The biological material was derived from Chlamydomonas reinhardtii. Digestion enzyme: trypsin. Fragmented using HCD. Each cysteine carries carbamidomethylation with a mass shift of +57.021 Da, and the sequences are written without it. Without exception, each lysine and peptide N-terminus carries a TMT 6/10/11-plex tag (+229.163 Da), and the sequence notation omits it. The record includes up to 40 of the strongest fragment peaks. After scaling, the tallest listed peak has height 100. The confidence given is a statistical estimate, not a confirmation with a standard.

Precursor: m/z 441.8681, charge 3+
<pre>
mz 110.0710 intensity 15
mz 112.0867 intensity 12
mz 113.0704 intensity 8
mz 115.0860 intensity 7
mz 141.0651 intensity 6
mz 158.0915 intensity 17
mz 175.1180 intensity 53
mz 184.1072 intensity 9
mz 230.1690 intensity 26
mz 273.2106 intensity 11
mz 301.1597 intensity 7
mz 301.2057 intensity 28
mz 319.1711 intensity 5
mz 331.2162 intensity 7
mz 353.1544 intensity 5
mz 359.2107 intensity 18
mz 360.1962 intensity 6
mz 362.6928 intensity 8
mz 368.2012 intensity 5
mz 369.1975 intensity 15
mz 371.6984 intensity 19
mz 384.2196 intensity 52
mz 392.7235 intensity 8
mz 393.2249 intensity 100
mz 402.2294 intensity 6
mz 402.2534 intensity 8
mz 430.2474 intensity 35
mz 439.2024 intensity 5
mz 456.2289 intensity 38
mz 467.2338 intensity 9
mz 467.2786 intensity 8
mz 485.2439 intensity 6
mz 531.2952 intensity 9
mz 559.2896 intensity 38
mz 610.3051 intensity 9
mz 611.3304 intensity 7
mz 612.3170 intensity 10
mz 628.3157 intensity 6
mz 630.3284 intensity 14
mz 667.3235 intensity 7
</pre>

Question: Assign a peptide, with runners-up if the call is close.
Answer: EAEAS[Phospho]ASGHR [secure]

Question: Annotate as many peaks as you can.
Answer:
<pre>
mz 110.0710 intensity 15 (imm(H))
mz 112.0867 intensity 12 (imm(R-NH3))
mz 113.0704 intensity 8 (?)
mz 115.0860 intensity 7 (?)
mz 141.0651 intensity 6 (?)
mz 158.0915 intensity 17 (y1-NH3)
mz 175.1180 intensity 53 (y1)
mz 184.1072 intensity 9 (?)
mz 230.1690 intensity 26 (intact tag)
mz 273.2106 intensity 11 (?)
mz 301.1597 intensity 7 (?)
mz 301.2057 intensity 28 (?)
mz 319.1711 intensity 5 (?)
mz 331.2162 intensity 7 (a1)
mz 353.1544 intensity 5 (internal-ASGH)
mz 359.2107 intensity 18 (b1)
mz 360.1962 intensity 6 (?)
mz 362.6928 intensity 8 (?)
mz 368.2012 intensity 5 (?)
mz 369.1975 intensity 15 (y3)
mz 371.6984 intensity 19 (?)
mz 384.2196 intensity 52 (?)
mz 392.7235 intensity 8 (?)
mz 393.2249 intensity 100 (?)
mz 402.2294 intensity 6 (?)
mz 402.2534 intensity 8 (a2)
mz 430.2474 intensity 35 (b2)
mz 439.2024 intensity 5 (y4-NH3)
mz 456.2289 intensity 38 (y4)
mz 467.2338 intensity 9 (?)
mz 467.2786 intensity 8 (?)
mz 485.2439 intensity 6 (?)
mz 531.2952 intensity 9 (a3)
mz 559.2896 intensity 38 (b3)
mz 610.3051 intensity 9 (?)
mz 611.3304 intensity 7 (?)
mz 612.3170 intensity 10 (b4-H2O)
mz 628.3157 intensity 6 (?)
mz 630.3284 intensity 14 (b4)
mz 667.3235 intensity 7 (y7-H3PO4)
</pre>

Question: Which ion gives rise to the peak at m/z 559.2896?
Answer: m/z 559.2896 is assigned as b3, that is, the first 3 residues (EAE), charge 1+.

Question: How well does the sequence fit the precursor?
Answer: Expected m/z 441.8679; deviation +0.4 ppm.